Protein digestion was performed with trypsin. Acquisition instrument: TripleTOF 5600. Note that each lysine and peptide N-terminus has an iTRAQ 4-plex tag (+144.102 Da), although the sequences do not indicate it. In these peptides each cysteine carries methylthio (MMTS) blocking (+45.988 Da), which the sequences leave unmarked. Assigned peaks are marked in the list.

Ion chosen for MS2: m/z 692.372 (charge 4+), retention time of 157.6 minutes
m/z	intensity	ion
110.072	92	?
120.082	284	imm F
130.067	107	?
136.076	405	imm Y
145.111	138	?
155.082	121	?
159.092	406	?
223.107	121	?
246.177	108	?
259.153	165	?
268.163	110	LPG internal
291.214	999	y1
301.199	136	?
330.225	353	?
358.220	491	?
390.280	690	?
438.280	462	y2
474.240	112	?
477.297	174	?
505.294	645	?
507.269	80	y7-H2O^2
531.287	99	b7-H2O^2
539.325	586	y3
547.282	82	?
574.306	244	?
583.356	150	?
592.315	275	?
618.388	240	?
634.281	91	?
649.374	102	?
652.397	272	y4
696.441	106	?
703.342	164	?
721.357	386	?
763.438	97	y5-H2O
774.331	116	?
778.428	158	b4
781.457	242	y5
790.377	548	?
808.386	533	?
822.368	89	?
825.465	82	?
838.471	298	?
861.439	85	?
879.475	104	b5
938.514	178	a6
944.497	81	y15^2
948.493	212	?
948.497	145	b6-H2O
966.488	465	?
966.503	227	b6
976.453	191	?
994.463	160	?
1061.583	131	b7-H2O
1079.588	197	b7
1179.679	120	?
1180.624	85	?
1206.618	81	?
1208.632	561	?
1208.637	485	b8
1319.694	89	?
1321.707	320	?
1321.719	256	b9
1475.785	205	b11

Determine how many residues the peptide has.
Length: 20 residues.

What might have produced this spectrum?
TMKETSIELPGIFSYEITFK
Assignment confidence: confident, 99%

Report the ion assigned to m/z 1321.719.
That's b9 at m/z 1321.719, in other words the first 9 residues (TMKETSIEL), charge 1+.

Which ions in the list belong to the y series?
y1, y2, y3, y4, y5 and y15.

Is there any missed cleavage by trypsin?
The sequence shows 1: after K3.